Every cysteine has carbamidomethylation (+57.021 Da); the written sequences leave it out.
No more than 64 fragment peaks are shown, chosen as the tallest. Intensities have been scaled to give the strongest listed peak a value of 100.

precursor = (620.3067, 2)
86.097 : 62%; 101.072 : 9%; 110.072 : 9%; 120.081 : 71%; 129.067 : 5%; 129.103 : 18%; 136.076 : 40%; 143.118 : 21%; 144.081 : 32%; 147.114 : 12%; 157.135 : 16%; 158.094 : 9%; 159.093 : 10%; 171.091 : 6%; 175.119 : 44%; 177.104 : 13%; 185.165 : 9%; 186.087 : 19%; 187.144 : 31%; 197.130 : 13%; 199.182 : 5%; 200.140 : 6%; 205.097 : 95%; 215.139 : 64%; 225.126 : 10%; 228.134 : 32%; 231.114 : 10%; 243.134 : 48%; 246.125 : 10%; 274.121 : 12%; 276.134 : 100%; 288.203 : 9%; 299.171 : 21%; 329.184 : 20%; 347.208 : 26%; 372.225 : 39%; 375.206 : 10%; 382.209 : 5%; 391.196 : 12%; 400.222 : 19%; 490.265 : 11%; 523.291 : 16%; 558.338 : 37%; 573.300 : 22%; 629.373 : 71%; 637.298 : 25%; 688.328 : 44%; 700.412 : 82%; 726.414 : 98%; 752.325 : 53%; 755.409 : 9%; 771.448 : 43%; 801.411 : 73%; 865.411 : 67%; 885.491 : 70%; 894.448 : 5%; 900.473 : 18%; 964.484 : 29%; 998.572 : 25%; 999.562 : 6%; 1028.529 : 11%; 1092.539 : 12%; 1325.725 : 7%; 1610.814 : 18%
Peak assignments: y1 at 175.119, y3 at 391.196, y4 at 490.265, y5 at 637.298, y6 at 752.325, y7 at 865.411, y8 at 964.484, y10 at 1092.539, b2 at 205.097, b3 at 276.134, b4 at 375.206, y1-NH3 at 158.094, y5-CH4SO at 573.300, y6-CH4SO at 688.328, y7-CH4SO at 801.411, a2 at 177.104, a4 at 347.208, int. GAV at 228.134, imm(L/I) at 86.097, imm(F) at 120.081
Peptide matches:
1. FGAVLDM(ox)VTDR (high, 99%)
Modifications: oxidation on M7; Monoisotopic mass: 1238.5965 Da; Precursor mass error: +1.9 ppm; Source protein: CDP-diacylglycerol--inositol 3-phosphatidyltransferase (SMACR_01599, A0A8S9A3S3); Species: Sordaria macrospora; Measured neutral mass: 1238.599 Da; Order not shown by the fragments: T9-D10

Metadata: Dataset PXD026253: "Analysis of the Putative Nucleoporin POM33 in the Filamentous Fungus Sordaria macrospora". Species: Sordaria macrospora. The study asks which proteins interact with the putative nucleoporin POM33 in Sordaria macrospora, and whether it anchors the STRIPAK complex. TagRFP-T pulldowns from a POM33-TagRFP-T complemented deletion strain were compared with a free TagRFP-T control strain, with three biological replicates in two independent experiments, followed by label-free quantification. Recorded for this sample: material: mycelium; medium: biomalt maize medium (BMM), liquid; time: 3 days growth; extract: anti-TagRFP-T pulldown, in-gel tryptic digest. Proteins were cut into peptides with trypsin. The instrument in this experiment was Q Exactive HF. Note that fragments of known charge are reported as if singly charged.